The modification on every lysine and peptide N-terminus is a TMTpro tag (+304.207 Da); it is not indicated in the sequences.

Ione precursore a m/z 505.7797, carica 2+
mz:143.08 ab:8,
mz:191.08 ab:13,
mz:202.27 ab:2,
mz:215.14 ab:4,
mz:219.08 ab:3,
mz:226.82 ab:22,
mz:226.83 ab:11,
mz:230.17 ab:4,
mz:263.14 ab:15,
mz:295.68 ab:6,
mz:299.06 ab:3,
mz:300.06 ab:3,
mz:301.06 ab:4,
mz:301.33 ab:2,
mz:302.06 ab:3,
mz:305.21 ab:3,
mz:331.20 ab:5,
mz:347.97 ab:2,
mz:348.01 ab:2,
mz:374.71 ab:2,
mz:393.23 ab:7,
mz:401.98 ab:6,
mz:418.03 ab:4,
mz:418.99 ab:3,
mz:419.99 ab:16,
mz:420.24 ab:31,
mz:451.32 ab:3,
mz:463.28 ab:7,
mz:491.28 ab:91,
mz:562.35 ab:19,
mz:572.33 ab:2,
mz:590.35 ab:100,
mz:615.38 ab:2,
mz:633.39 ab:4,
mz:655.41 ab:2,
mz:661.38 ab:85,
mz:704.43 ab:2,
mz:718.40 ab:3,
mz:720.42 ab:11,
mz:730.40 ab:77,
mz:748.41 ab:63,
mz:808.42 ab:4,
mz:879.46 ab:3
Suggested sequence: DAVASML
Confidence in the match: 50%
Close rivals: DAVASMI (confidence 50%)
Neutral mass: 1009.545 Da
Explained peaks under the best match:
* 263.14 = y2
* 420.24 = b1
* 491.28 = b2
* 590.35 = b3
* 661.38 = b4
* 748.41 = b5
* 879.46 = b6
* 572.33 = b3-H2O
* 730.40 = b5-H2O
* 463.28 = a2
* 562.35 = a3
* 633.39 = a4
* 720.42 = a5
* 191.08 = internal SM-CO
* 219.08 = internal SM
* 305.21 = cleaved tag

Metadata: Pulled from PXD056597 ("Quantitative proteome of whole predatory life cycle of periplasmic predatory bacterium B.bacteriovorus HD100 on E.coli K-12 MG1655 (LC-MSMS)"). Species: Bdellovibrio bacteriovorus HD100. Sample details: strain: HD100 and K-12 MG1655; material: cell pellet; genotype: wild type; medium: Ca/HEPES buffer. The proteins were cleaved with trypsin. MS instrument: Orbitrap Fusion Lumos.